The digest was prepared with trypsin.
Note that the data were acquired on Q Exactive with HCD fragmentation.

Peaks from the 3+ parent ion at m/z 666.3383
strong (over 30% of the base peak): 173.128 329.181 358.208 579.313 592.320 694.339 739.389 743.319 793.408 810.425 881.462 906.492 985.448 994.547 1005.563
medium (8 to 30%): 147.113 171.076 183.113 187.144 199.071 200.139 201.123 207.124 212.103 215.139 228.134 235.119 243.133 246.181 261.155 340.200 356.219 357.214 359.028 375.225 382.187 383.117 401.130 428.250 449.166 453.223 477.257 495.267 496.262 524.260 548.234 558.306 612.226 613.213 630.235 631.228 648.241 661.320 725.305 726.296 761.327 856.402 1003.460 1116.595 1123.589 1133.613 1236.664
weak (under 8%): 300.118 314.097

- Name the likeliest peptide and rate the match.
  QSDSETLLELAAFPHPNK 99%

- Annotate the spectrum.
  147.113 is y1+ | 187.144 is internal TL-CO | 199.071 is b2-NH3+ | 207.124 is internal PH-CO | 212.103 is internal PN | 215.139 is internal TL | 235.119 is internal PH | 243.133 is internal LE | 261.155 is y2+ | 314.097 is b3-NH3+ | 340.200 is y3-H2O+ | 356.219 is internal LLE | 358.208 is y3+ | 382.187 is internal FPH | 401.130 is b4-NH3+ | 453.223 is internal AFPH | 477.257 is y4-H2O+ | 495.267 is y4+ | 592.320 is y5+ | 630.235 is b6-H2O+ | 648.241 is b6+ | 739.389 is y6+ | 743.319 is b7-H2O+ | 761.327 is b7+ | 810.425 is y7+ | 856.402 is b8-H2O+ | 881.462 is y8+ | 985.448 is b9-H2O+ | 994.547 is y9+ | 1003.460 is b9+ | 1123.589 is y10+ | 1236.664 is y11+

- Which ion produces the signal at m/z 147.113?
  m/z 147.113: y1+, the last residue (K), charge 1+.

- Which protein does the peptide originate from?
  Apolipophorins (apolpp, Q9V496), residues 333 to 350 (shared; other genes: 1).

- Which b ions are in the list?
  b6, b7 and b9.

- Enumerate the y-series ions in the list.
  y1, y2, y3, y4, y5, y6, y7, y8, y9, y10 and y11.